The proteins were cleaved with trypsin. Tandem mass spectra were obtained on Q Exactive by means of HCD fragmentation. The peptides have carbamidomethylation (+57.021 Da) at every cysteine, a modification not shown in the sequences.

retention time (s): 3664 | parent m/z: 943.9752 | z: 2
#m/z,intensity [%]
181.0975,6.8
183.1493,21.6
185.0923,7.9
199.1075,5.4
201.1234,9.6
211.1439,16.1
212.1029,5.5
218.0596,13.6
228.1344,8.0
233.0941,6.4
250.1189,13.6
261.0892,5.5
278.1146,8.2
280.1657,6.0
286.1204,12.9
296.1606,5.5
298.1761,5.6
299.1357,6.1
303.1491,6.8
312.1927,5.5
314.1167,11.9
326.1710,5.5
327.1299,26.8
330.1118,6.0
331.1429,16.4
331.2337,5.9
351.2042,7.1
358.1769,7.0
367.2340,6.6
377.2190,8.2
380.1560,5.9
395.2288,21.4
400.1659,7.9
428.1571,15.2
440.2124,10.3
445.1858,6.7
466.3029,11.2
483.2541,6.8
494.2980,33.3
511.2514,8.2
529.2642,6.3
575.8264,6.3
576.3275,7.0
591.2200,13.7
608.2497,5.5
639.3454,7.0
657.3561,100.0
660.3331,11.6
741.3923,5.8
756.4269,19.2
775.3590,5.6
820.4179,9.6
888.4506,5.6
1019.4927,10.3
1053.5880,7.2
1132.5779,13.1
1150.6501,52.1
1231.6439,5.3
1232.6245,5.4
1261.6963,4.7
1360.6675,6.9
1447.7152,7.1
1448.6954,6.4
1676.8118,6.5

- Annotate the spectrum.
  660.3331 y5 | 775.3590 y6 +D | 888.4506 y7 +I | 1019.4927 y8 +M | 1132.5779 y9 +I | 1231.6439 y10 +V | 1360.6675 y11 +E | 1447.7152 y12 +S | 1676.8118 y14 +TQ | 211.1439 b2 +PL | 312.1927 b3 +T | 183.1493 a2

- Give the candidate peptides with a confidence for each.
  #1 PLTQSEVIMIDEINER (very high, 99%)
Probable co-eluting peptide: CGINYQPPTVVPGGDLAK [z=2] - 218.0596 b2 | 331.1429 b3 | 331.2337 y3 | 445.1858 b4 | 608.2497 b5 | 657.3561 y7 | 756.4269 y8 | 1150.6501 y12